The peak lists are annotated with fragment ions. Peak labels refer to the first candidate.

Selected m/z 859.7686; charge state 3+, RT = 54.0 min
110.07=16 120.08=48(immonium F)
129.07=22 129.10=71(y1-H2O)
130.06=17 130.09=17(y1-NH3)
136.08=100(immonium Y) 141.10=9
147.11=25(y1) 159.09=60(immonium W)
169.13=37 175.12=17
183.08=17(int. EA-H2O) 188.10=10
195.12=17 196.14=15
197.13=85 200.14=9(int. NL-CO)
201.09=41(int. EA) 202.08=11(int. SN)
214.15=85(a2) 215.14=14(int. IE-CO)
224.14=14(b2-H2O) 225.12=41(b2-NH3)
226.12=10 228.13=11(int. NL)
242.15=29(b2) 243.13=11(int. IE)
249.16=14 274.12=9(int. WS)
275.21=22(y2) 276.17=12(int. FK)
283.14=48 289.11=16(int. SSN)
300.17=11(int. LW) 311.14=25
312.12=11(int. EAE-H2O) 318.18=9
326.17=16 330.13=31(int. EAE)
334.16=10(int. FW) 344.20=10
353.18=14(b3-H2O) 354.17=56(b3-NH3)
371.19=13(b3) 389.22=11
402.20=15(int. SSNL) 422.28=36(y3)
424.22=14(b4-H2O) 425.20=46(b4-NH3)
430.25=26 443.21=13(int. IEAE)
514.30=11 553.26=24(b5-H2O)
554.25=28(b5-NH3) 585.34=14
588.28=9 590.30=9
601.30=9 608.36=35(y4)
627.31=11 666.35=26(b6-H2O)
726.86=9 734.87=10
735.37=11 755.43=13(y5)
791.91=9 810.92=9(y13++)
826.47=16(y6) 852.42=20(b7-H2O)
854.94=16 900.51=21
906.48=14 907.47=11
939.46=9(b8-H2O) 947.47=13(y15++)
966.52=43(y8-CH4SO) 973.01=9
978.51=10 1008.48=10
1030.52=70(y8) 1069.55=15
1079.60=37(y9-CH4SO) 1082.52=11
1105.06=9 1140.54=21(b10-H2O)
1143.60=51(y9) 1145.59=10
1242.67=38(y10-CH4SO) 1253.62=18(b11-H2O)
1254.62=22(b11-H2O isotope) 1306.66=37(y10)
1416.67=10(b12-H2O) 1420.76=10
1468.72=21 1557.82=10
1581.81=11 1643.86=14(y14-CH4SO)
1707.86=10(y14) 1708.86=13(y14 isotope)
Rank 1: QIEAELWSSNLYLGM(ox)AFWFKK (confidence 50%) / QIEAEIWSSNLYLGM(ox)AFWFKK (confidence 50%)

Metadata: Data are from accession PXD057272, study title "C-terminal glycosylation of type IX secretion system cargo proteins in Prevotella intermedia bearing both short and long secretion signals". This sample is of Prevotella intermedia ATCC 25611 = DSM 20706 origin. Anaerobic culture 24 h; membrane, vesicle and culture fluid fractions; partial TFMS deglycosylation; SDS-PAGE into 12 gel segments, in-gel trypsin digestion; nanoLC-MS/MS on Orbitrap Fusion Lumos with FAIMS (-25/-45 V), HCD and targeted CID. Sample details: strain: ATCC 25611; medium: brain-heart infusion and tryptic soy broth with hemin, vitamin K and cysteine; time: 24 h growth. Digest: trypsin. Analysis was carried out on Orbitrap Fusion Lumos.